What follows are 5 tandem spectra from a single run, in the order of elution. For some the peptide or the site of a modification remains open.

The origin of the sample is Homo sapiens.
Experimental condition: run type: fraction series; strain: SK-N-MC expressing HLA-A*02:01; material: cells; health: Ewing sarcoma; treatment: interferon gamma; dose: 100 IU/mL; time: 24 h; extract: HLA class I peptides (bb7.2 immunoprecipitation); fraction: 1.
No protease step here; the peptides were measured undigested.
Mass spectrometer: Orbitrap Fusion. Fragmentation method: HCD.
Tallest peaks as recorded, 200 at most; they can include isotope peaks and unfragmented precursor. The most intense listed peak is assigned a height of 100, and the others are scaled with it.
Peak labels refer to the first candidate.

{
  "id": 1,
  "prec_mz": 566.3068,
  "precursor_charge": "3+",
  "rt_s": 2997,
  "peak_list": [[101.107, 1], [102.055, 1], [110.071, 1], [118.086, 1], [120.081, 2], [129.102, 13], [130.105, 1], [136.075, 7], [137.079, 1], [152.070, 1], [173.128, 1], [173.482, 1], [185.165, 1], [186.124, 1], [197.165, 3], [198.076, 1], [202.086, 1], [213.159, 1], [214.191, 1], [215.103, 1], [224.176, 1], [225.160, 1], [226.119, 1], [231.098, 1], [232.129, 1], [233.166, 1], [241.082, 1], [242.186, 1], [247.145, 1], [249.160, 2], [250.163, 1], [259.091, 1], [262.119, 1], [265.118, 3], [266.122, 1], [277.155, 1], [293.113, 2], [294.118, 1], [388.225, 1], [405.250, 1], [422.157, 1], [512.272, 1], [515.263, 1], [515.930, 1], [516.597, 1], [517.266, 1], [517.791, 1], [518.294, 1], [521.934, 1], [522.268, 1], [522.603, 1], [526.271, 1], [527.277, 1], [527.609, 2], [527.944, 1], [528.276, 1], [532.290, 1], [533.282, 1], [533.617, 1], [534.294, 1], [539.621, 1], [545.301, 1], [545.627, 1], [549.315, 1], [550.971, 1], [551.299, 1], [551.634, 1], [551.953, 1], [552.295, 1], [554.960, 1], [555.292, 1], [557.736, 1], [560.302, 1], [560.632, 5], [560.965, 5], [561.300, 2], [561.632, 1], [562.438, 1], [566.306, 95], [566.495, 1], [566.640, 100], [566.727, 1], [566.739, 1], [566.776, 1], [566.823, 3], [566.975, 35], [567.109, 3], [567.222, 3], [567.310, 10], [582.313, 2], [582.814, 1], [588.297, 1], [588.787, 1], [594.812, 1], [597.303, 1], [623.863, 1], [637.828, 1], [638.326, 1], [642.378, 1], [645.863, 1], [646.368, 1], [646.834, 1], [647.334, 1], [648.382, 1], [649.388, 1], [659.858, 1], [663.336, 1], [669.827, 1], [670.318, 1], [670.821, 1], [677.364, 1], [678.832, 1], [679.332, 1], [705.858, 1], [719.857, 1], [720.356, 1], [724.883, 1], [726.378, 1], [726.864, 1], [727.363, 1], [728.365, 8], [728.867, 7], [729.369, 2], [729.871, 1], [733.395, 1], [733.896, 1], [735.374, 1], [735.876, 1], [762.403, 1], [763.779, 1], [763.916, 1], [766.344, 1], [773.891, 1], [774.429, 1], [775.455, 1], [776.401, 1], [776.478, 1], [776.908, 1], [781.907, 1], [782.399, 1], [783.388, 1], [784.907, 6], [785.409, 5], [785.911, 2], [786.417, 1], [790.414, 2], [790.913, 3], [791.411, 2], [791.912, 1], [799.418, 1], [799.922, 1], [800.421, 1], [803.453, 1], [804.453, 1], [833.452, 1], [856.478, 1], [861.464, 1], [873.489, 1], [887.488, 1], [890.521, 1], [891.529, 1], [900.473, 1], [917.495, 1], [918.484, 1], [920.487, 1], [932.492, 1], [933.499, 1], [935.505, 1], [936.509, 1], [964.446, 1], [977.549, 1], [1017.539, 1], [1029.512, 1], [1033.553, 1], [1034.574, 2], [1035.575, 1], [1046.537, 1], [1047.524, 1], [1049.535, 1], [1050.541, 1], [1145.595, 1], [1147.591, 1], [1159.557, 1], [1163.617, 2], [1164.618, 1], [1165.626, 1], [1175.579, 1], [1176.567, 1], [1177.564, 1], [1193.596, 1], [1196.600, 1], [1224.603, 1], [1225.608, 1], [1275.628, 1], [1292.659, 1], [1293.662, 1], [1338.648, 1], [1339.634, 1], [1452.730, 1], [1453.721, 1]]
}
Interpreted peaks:
566.640 prec^3+ 13C
566.306 prec^3+
728.365 y12^2+
136.075 immonium Y
728.867 y12^2+ 13C
784.907 y13^2+
785.409 y13^2+ 13C
560.632 prec-NH3^3+
560.965 prec-NH3^3+ 13C
265.118 int YE-CO
120.081 immonium F
249.160 int LY-CO
1034.574 y9
729.369 y12^2+ 13C2
785.911 y13^2+ 13C2
561.300 prec-NH3^3+ 13C2
293.113 int YE
790.414 b13^2+
1163.617 y10
582.313 y10^2+
1292.659 y11
1035.575 y9 13C
647.334 y11^2+ 13C
582.814 y10^2+ 13C
733.395 b12^2+
215.103 y2-NH3
118.086 y1
1164.618 y10 13C
648.382 y5
225.160 b2-NH3
776.478 y6
277.155 int LY
781.907 b13-NH3^2+
224.176 b2-H2O
720.356 b6
890.521 y7
646.834 y11^2+
1293.662 y11 13C
517.791 y9^2+
232.129 y2
102.055 immonium E
733.896 b12^2+ 13C
518.294 y9^2+ 13C
561.632 prec-NH3^3+ 13C3
729.871 y12^2+ 13C3
719.857 y12-NH3^2+
242.186 b2
534.294 b4
977.549 y8
405.250 b3
214.191 a2
422.157 int YEE
560.302 prec-H2O^3+
250.163 int LY-CO 13C
776.401 y13-NH3^2+
1049.535 b9
891.529 y7 13C
638.326 y11-NH3^2+
241.082 int EE-H2O
266.122 int YE-CO 13C
637.828 y11-H2O^2+
663.336 b5
659.858 b11^2+
137.079 immonium Y 13C
1165.626 y10 13C2
786.417 y13^2+ 13C3
724.883 b12-NH3^2+
101.107 a1
649.388 y5 13C
873.489 y7-NH3
388.225 b3-NH3
776.908 y13-NH3^2+ 13C
1275.628 y11-NH3
231.098 int EE-CO
294.118 int YE 13C
262.119 int FN
1017.539 y9-NH3
259.091 int EE
517.266 b4-NH3
1050.541 b9 13C
Candidate: KLYEEGSNKRLFNV
Confidence: confident

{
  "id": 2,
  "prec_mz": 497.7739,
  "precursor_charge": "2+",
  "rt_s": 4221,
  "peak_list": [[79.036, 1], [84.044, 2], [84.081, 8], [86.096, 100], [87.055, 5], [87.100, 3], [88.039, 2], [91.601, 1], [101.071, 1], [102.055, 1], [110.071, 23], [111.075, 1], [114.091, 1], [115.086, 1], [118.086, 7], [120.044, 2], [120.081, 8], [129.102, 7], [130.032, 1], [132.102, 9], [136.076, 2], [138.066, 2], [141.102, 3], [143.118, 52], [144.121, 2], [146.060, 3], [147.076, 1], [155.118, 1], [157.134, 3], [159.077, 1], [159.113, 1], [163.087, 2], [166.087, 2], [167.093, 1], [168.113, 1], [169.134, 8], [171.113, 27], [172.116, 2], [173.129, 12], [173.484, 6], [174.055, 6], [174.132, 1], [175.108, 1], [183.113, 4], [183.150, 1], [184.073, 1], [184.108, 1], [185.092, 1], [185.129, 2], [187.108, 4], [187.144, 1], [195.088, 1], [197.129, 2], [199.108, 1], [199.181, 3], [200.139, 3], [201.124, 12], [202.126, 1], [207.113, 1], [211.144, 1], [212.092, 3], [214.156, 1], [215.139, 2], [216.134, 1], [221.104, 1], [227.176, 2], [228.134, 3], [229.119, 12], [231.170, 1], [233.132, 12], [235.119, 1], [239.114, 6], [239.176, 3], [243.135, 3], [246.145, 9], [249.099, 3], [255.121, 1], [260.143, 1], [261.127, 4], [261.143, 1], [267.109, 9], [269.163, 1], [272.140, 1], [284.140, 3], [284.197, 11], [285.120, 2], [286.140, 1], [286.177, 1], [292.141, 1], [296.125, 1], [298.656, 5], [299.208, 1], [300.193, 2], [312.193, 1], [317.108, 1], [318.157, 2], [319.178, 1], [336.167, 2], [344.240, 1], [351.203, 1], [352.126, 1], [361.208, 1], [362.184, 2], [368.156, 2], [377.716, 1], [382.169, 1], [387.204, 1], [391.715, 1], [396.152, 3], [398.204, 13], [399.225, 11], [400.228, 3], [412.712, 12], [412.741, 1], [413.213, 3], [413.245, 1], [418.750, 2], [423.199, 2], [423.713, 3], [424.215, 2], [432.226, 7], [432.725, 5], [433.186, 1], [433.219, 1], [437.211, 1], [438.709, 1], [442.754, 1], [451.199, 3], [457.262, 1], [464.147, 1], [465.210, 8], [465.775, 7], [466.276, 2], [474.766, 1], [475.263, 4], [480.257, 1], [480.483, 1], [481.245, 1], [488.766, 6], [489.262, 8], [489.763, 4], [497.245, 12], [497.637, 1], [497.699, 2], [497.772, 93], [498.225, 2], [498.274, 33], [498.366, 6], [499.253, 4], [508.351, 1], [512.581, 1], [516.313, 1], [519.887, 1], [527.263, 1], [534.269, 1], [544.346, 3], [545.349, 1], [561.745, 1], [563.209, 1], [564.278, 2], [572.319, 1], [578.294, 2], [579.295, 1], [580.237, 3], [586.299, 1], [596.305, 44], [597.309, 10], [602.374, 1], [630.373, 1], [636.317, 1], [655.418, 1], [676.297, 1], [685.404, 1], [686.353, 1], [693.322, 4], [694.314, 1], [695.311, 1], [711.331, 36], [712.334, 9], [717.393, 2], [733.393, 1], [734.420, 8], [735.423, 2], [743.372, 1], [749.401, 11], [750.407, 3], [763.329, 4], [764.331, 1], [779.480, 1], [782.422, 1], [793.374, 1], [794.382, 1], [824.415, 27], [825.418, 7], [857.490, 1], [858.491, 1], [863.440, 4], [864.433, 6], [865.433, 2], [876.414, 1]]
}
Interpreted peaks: none made
Candidate: no reliable match

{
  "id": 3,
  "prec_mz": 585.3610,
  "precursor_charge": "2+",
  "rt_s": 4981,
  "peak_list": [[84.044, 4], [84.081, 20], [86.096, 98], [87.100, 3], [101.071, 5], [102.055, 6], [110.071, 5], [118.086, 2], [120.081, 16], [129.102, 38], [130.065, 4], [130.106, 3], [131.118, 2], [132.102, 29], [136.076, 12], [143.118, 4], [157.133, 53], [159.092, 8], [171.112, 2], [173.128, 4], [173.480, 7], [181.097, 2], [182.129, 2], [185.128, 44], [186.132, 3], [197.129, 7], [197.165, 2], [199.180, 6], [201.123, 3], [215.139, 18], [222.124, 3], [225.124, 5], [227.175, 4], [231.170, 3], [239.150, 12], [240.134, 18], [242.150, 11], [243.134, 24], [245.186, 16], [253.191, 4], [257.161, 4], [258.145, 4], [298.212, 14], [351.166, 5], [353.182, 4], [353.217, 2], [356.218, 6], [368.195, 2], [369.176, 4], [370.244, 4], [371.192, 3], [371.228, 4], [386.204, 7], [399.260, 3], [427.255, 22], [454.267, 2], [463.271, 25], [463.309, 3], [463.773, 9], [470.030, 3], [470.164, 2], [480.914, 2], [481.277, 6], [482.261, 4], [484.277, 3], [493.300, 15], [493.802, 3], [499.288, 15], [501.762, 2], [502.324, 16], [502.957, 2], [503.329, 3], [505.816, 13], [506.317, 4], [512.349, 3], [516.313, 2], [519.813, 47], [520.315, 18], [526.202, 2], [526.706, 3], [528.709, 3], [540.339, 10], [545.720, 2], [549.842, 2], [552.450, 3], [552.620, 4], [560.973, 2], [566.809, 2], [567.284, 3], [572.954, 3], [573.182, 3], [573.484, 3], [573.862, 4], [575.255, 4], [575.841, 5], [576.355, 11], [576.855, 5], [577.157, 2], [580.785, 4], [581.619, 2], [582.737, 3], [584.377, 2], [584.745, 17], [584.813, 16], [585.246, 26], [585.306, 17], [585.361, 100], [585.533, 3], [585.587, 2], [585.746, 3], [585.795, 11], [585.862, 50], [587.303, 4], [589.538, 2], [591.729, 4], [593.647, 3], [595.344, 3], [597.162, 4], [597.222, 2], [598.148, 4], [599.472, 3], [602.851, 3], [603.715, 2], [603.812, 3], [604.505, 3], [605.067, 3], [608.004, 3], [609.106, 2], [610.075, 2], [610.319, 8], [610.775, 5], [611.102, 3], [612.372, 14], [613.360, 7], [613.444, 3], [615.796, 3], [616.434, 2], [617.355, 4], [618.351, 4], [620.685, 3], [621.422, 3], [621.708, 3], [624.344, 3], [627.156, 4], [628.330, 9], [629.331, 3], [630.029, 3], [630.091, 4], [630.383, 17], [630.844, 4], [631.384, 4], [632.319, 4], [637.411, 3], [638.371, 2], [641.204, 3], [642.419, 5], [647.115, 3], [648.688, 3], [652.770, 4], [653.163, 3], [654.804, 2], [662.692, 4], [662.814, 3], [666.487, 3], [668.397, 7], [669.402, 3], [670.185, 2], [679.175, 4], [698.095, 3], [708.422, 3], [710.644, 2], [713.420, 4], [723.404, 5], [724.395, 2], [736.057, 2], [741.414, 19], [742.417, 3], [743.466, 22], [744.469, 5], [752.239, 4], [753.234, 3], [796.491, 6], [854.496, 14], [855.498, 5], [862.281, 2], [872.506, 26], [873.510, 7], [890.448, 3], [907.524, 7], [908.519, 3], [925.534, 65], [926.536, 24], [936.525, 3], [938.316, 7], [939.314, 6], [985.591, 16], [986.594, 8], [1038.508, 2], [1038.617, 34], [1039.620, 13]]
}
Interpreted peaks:
585.361 prec^2+
86.096 immonium L/I
925.534 b10
157.133 a2
185.128 b2
1038.617 b11
132.102 y1
243.134 int LE
926.536 b10 13C
427.255 int ELIA
741.414 b8
215.139 int LE-CO
240.134 int GSL-H2O
985.591 y10
245.186 y2
499.288 b6
854.496 b9
298.212 y3-H2O
1039.620 b11 13C
576.355 prec-H2O^2+
242.150 b3
628.330 b7
610.319 b7-H2O
986.594 y10 13C
386.204 b5
907.524 b10-H2O
102.055 immonium E
356.218 int LEL
481.277 b6-H2O
576.855 prec-H2O^2+ 13C
723.404 b8-H2O
225.124 int LE-H2O
855.498 b9 13C
84.044 immonium E-H2O
227.175 y2-H2O
143.118 int LG-CO
173.128 int SL-CO
258.145 int GSL
713.420 a8
908.519 b10-H2O 13C
87.100 immonium L/I 13C
186.132 b2 13C
742.417 b8 13C
629.331 b7 13C
201.123 int SL
368.195 b5-H2O
171.112 int LG
Candidate: ALGGSLELIALL
Confidence: confident

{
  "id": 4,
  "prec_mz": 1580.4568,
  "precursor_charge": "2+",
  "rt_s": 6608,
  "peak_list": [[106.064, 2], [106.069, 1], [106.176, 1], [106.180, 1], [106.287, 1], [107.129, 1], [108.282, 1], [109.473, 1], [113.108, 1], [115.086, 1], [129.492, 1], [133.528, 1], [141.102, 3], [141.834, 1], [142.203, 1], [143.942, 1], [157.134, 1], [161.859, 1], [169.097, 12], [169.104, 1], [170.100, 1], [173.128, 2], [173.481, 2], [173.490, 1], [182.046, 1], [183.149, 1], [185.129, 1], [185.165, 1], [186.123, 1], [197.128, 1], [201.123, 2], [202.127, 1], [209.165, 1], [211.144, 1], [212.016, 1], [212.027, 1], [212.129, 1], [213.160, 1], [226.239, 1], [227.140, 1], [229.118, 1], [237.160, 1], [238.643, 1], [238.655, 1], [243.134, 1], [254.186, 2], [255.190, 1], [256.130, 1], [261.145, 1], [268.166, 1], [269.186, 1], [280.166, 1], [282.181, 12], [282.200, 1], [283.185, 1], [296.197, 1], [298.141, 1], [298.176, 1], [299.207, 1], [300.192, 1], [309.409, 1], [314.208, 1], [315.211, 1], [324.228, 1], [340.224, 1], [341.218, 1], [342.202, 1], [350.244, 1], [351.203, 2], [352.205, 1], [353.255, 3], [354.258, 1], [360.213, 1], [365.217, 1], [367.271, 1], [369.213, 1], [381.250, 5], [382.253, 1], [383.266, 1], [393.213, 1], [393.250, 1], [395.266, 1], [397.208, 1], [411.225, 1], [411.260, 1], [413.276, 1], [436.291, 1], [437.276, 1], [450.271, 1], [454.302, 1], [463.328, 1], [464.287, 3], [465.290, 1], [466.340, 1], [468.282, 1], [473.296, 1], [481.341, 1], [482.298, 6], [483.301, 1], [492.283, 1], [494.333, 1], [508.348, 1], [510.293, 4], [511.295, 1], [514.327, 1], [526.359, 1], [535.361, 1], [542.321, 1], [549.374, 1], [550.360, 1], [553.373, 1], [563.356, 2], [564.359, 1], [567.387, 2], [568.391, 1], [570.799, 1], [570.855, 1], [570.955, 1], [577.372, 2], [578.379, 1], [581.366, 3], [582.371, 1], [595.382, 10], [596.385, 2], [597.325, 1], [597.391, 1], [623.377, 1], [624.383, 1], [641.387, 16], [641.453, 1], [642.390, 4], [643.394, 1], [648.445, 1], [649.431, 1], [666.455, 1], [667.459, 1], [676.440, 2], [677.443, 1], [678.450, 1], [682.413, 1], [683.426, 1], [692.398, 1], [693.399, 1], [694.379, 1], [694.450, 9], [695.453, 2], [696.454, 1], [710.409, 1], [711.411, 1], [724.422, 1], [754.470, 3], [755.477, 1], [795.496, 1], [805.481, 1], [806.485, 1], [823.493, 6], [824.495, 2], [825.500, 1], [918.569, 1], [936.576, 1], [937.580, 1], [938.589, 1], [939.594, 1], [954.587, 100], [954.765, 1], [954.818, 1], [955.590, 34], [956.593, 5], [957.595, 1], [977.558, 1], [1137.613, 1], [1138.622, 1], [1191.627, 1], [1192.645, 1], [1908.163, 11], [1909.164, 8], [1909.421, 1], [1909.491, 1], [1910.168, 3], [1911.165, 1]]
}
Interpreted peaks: none made
Candidate: unassigned

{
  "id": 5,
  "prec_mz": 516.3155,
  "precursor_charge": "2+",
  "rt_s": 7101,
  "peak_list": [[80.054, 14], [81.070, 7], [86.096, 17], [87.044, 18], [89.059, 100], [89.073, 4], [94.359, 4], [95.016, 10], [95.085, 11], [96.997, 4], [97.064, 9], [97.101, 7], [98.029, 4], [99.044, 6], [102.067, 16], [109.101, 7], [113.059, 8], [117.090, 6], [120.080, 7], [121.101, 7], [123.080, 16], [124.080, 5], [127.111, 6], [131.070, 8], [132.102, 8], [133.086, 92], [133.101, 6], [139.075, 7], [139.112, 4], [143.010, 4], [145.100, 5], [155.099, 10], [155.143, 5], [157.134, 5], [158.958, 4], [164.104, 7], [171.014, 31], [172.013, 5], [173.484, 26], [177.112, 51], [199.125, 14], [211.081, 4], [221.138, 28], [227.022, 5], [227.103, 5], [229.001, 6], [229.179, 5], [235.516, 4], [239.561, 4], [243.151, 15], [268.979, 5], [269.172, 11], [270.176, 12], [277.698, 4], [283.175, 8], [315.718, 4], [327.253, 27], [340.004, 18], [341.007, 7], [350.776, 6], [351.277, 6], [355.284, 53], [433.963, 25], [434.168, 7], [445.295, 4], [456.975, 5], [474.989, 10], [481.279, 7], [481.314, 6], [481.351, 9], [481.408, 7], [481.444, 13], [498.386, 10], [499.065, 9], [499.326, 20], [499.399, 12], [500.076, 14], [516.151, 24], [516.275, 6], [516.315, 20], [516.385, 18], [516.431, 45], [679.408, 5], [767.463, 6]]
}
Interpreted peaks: none made
Candidate: unassigned